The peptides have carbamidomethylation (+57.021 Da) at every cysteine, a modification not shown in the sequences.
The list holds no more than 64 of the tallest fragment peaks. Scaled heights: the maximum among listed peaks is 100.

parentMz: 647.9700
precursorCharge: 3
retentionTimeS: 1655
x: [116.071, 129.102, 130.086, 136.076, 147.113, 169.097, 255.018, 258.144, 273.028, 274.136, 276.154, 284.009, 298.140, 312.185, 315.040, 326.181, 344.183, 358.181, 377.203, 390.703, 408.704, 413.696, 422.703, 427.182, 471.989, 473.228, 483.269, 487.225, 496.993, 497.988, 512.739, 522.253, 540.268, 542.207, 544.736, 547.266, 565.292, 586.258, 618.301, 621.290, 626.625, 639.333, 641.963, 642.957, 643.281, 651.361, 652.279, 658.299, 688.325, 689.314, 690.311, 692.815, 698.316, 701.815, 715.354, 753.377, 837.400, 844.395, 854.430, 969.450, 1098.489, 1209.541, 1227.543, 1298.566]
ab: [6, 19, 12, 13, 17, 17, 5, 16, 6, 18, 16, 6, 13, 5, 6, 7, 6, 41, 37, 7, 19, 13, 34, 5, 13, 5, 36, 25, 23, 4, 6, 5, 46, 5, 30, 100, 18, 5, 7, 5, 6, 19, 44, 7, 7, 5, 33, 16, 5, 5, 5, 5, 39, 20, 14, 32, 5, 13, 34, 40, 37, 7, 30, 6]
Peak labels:
147.113: y1
276.154: y2
377.203: y3
540.268: y4
639.333: y5
753.377: y6
854.430: y7
969.450: y8
1098.489: y9
1227.543: y10
1298.566: y11
698.316: y12++
547.266: b4
274.136: b4++
715.354: b6
358.181: b6++
844.395: b7
422.703: b7++
487.225: b8++
544.736: b9++
652.279: b11++
701.815: b12++
129.102: y1-H2O
130.086: y1-NH3
258.144: y2-H2O
522.253: y4-H2O
837.400: y7-NH3
689.314: y12-H2O++
483.269: b4-CH4SO
413.696: b7-H2O++
586.258: b10-H2O++
643.281: b11-H2O++
692.815: b12-H2O++
641.963: parent-H2O+++
169.097: PA internal
298.140: PAE internal
427.182: PAEE internal
542.207: PAEED internal
136.076: imm. Y
Assignment: RKM[Oxidation]DPAEEDTNVYTEK
Match probability: 0.99
PTMs: oxidation on M3
Formula: C80H128N22O32S
Monoisotopic mass: 1940.8786 Da
Taxon: Homo sapiens
Measured neutral mass: 1940.888 Da

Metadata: Species of origin: Homo sapiens. Peptides were fragmented with HCD.